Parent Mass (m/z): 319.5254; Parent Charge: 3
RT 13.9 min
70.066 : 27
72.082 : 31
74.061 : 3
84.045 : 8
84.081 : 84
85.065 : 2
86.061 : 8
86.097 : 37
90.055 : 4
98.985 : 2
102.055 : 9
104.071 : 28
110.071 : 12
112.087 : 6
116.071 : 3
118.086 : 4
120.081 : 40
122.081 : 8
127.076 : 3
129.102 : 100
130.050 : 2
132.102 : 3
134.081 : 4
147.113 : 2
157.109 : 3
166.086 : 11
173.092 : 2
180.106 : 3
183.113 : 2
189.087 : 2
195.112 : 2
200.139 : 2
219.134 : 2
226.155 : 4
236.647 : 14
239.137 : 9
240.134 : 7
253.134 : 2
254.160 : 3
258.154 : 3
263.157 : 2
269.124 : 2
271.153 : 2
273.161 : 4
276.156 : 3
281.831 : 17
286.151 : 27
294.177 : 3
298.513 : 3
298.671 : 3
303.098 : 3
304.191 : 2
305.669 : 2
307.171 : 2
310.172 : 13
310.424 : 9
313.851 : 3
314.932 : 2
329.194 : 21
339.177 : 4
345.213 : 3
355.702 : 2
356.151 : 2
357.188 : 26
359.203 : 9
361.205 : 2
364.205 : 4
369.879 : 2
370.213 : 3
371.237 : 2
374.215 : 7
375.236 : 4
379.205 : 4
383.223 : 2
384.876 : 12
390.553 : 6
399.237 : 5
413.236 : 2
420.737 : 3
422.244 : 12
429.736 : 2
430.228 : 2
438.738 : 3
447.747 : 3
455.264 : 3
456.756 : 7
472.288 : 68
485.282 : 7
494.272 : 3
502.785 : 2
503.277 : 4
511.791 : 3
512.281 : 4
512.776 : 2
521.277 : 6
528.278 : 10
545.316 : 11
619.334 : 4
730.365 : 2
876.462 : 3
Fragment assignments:
| m/z | ion |
|---|---|
| 132.102 | y1 +L |
| 219.134 | y2 +S |
| 375.236 | y3 +R |
| 472.288 | y4 +P |
| 236.647 | y4(2+) |
| 286.151 | b2 +RE |
| 357.188 | b3 +A |
| 485.282 | b4 +K |
| 413.236 | b7(2+) +PRS |
| 455.264 | y4-NH3 |
| 269.124 | b2-NH3 |
| 339.177 | b3-H2O |
| 361.205 | b6-NH3(2+) |
| 258.154 | a2 |
| 329.194 | a3 |
| 313.851 | parent-NH3(3+) |
| 70.066 | immonium P |
| 84.045 | immonium E-H2O |
| 84.081 | immonium K-NH3 |
| 86.097 | immonium L/I |
| 102.055 | immonium E |
| 112.087 | immonium R-NH3 |
Leading candidate: REAKPRSL
Match confidence: confident, 99%
PTMs: none
Chemical formula: C40H73N15O12
Precursor error: -2.0 ppm
Bond coverage: 6 of 7
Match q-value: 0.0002
Protein: Serine/threonine-protein kinase MARK2 (MARK2, Q7KZI7)
Position in protein: 686-693
Species: Homo sapiens
Measured neutral mass: 955.554 Da
Residues the ladder does not order: R1-E2

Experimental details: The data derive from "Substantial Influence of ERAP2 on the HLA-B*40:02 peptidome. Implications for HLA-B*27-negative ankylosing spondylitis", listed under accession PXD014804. Sample origin: Homo sapiens. Measurement was carried out with no protease digestion. Tandem mass spectra were obtained on Q Exactive by means of HCD fragmentation.